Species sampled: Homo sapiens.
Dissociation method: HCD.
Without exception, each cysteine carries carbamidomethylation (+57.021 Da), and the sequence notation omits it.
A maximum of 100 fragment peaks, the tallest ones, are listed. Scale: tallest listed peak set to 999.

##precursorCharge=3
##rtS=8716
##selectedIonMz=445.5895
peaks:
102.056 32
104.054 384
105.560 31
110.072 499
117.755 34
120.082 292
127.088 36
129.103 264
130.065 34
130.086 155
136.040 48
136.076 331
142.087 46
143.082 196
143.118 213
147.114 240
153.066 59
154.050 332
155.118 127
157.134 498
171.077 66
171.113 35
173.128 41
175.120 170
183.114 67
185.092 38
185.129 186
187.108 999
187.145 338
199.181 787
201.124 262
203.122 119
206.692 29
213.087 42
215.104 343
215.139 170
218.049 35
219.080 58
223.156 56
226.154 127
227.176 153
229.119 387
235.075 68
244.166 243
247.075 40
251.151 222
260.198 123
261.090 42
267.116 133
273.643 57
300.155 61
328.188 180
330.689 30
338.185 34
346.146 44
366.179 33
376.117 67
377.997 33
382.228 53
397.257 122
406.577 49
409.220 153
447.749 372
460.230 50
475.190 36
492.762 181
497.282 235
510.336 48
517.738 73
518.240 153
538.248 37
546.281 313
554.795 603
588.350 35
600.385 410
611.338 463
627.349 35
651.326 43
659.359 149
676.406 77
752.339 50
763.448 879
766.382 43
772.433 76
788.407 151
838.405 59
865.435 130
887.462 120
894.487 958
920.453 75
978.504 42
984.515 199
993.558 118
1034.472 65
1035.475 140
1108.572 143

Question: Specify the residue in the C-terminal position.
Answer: It is lysine (K).

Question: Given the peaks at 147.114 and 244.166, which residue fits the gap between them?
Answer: Gap of 97.052 observed, consistent with residue mass 97.053 for proline (P).

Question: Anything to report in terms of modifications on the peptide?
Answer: No modifications to list.

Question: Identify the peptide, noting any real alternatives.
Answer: ILDVMYSRLPK - secure, 99%

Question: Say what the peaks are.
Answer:
internal DV-CO 187.108
y7 894.487
y6 763.448
a2 199.181
y9++ 554.795
y10++ 611.338
y5 600.385
internal LD 229.119
M immonium 104.054
y7++ 447.749
internal DV 215.104
Y immonium 136.076
y9-NH3++ 546.281
y1-H2O 129.103
internal LD-CO 201.124
y2 244.166
y1 147.114
y8++ 497.282
internal LDV 328.188
y1-NH3 130.086
b2 227.176
y9 1108.572
y2-H2O 226.154
y8 993.558
y6++ 382.228
internal DVM 346.146
b8 978.504
internal MYSR 538.248

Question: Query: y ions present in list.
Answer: y1, y2, y5, y6, y7, y8, y9 and y10.

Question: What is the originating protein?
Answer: DNA-dependent protein kinase catalytic subunit (PRKDC, P78527), residues 1876 to 1886.